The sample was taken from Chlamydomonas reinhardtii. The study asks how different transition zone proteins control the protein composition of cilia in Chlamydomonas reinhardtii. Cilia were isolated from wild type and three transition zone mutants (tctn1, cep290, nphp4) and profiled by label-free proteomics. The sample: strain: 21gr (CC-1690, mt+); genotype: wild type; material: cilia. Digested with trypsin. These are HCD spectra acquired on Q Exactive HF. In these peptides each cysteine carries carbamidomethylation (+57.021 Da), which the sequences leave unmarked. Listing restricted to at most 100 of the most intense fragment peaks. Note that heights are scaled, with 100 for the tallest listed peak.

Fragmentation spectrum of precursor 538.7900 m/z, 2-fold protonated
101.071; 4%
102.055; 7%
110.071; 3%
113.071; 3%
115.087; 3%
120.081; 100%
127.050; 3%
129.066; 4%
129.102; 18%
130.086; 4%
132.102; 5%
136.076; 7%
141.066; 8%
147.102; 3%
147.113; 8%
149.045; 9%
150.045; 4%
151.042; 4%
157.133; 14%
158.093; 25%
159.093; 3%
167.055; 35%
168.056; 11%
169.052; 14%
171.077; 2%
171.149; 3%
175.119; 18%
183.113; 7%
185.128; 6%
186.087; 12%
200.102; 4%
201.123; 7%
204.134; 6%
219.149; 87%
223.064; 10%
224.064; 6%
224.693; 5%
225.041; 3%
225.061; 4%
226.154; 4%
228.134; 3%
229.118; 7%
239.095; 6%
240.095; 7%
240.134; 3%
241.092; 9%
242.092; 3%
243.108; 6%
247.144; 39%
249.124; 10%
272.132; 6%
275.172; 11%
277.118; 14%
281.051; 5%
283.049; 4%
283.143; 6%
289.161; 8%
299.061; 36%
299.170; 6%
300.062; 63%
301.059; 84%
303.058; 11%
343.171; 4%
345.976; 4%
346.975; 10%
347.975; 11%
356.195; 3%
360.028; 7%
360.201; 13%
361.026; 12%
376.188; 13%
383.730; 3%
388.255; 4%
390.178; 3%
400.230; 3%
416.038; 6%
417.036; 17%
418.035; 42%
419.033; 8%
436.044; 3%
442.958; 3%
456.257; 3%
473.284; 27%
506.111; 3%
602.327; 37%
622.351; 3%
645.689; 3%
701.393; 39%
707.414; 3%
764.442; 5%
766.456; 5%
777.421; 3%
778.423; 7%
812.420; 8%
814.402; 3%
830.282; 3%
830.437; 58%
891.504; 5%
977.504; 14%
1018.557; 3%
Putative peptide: VFEVELANR 0.99
Mods: none; Monoisotopic mass: 1075.5662 Da; Source protein: Intraflagellar transport protein 25 (IFT25, B8LIX8); Organism: Chlamydomonas reinhardtii; Measured neutral mass: 1075.565 Da; Order not shown by the fragments: none
Peaks accounted for: 102.055 [Imm-E], 120.081 [Imm-F], 157.133 [internal LA-CO], 158.093 [y1-NH3], 175.119 [y1], 185.128 [internal LA], 186.087 [internal AN], 201.123 [internal EV-CO], 219.149 [a2], 229.118 [internal EV], 247.144 [b2], 249.124 [internal FE-CO], 272.132 [y2-NH3], 277.118 [internal FE], 289.161 [y2], 299.170 [internal LAN], 343.171 [y3-NH3], 360.201 [y3], 376.188 [b3], 456.257 [y4-NH3], 473.284 [y4], 602.327 [y5], 701.393 [y6], 812.420 [y7-H2O], 830.437 [y7], 977.504 [y8]